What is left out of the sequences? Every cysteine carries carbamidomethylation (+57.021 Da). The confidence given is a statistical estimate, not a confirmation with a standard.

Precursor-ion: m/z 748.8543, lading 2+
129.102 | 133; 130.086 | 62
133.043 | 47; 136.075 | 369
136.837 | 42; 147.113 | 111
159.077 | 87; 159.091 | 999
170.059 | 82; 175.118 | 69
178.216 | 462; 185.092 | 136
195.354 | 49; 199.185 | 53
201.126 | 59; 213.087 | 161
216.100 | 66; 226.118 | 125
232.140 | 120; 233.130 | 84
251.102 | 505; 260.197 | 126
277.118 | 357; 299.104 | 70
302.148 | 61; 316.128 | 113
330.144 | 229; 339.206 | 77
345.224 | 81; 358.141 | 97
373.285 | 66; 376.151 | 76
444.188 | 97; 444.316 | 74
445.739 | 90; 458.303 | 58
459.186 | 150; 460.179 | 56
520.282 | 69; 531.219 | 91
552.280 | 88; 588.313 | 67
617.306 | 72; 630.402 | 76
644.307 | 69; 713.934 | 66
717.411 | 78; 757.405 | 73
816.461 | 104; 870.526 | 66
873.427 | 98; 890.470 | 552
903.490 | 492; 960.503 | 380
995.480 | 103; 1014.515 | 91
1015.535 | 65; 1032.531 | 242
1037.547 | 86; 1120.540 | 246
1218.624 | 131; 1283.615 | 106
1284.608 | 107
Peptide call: DYWESGEWAIIK [very strong]
PTMs: none
Formula: C71H97N15O21
Monoisotopic mass: 1495.6983 Da
Precursor mass error: -2.9 ppm
Matched intensity: 40%
Bonds covered: 9 of 11
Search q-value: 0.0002
Residues whose order the peaks leave open: D1-Y2, G6-E7
Fragment matches:
y1-H2O: 129.102
y1-NH3: 130.086
Y immonium: 136.075
y1: 147.113
W immonium: 159.091
a2: 251.102
y2: 260.197
y3: 373.285
internal GEWA: 444.188
y4: 444.316
internal WESG: 460.179
y5: 630.402
y7: 816.461
y8: 903.490
y9-H2O: 1014.515
y9: 1032.531
y10: 1218.624
Another precursor seems to contribute: DPYCGWCVLLGR/2 at m/z 748.34, with y1 175.118, b2 213.087, y2 232.140, y3 345.224, b3 376.151, y6 717.411, y8 960.503, y9 1120.540

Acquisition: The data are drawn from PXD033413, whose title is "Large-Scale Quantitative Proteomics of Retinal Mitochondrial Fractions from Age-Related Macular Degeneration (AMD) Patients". In terms of species, the sample is from Homo sapiens. Experimental condition: material: retinal pigment epithelium, organelle-enriched fraction; clinical group: no AMD (Minnesota Grading System stage 1). Proteolysis: trypsin. Instrument = Orbitrap Fusion Lumos.